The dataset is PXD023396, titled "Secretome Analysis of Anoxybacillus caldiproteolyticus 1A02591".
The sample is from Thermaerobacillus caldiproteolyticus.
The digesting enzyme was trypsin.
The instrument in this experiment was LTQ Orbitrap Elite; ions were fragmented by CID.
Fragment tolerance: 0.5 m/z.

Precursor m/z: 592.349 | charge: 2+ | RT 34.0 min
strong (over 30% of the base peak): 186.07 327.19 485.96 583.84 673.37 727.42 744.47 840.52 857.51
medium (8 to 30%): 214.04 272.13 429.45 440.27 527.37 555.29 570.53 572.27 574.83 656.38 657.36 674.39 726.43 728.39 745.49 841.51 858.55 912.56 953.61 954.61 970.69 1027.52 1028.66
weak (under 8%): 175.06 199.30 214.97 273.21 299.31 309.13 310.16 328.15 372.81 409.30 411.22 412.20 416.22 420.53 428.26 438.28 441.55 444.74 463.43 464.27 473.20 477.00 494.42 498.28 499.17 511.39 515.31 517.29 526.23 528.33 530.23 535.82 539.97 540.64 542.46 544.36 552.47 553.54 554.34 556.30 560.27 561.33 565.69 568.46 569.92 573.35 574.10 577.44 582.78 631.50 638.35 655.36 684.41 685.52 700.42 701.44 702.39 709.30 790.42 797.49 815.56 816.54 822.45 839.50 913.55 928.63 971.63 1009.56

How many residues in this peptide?
11 residues in total.

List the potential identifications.
  NVIIATGSRPR - 0.99

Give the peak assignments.
y7-NH3+ 727.42, b3+ 327.19, y7+ 744.47, y8+ 857.51, y9++ 485.96, a2+ 186.07, y6+ 673.37, b2+ 214.04, y5+ 572.27, y6-NH3+ 656.38, b9+ 912.56, y9-NH3+ 953.61, y5-NH3+ 555.29, y2+ 272.13, y8++ 429.45, y7-NH3+ 13C 728.39, y7+ 13C 745.49, y8+ 13C 858.55, b4+ 440.27, y9+ 970.69, y6+ 13C 674.39, y7-H2O+ 726.43, y6-NH3+ 13C 657.36, y9-NH3+ 13C 954.61, b9+ 13C 913.55, b3-NH3+ 310.16, y5+ 13C 573.35, y5-NH3+ 13C 556.30, y4-NH3+ 498.28, y9+ 13C 971.63, y8-H2O+ 839.50, y4+ 515.31, b3-H2O+ 309.13, y5-H2O+ 554.34, y1+ 175.06, b5+ 511.39, y6-H2O+ 655.36, b10+ 1009.56, y3+ 428.26, y3-NH3+ 411.22

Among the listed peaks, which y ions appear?
y1, y2, y3, y4, y5, y6, y7, y8 and y9.

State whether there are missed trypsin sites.
No site was missed.

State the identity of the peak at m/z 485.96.
The peak at m/z 485.96 comes from y9++, that is, the last 9 residues (IIATGSRPR), charge 2+.

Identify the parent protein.
Dihydrolipoyl dehydrogenase (HNR31_000138, A0A7W0BYF8), residues 146 to 156.